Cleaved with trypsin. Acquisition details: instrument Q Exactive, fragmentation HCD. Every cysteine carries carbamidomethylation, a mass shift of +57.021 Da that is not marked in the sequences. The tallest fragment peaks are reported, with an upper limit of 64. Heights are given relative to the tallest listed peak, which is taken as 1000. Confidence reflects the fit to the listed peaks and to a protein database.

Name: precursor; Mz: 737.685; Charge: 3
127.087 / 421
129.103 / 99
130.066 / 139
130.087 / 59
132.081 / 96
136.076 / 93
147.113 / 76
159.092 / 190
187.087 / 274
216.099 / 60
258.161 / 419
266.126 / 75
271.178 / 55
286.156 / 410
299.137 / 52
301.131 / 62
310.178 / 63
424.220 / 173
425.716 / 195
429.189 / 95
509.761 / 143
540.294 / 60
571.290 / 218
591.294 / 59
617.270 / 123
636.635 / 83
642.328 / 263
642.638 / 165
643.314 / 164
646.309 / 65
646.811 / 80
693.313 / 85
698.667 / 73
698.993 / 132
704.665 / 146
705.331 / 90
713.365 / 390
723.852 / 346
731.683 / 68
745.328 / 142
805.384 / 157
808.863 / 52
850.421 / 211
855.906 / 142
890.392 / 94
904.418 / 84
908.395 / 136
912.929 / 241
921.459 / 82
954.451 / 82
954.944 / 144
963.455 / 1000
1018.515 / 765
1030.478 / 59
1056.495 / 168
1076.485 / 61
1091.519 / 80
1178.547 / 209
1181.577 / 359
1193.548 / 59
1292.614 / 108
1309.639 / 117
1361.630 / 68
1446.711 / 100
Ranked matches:
  VWTNTYHQYPAHAAFGGYK | 99%
Molecular formula: C105H139N27O27
Calculated monoisotopic mass: 2210.0334 Da
Cleavages seen: 17 of 18
Order not fixed by the main ion series: none
Fragment matches: y1 +K 147.113, y2 +Y 310.178, y4 +GG 424.220, y5 +F 571.290, y6 +A 642.328, y7 +A 713.365, y8 +H 850.421, y8++ 425.716, y9 +A 921.459, y10 +P 1018.515, y10++ 509.761, y11 +Y 1181.577, y11++ 591.294, y12 +Q 1309.639, y13++ +H 723.852, y14++ +Y 805.384, y15++ +T 855.906, y16++ +N 912.929, y17++ +T 963.455, y17+++ 642.638, y18++ +W 1056.495, y18+++ 704.665, b2 +VW 286.156, b8 1030.478, b9 +Y 1193.548, b11 +PA 1361.630, y1-H2O 129.103, y1-NH3 130.087, y12-NH3 1292.614, y12-NH3++ 646.811, y17-H2O++ 954.451, y17-NH3++ 954.944, a2 258.161, precursor-H2O+++ 731.683, int. TN 216.099, int. HQ 266.126, int. YH 301.131, int. YHQ 429.189, Y immonium 136.076, W immonium 159.092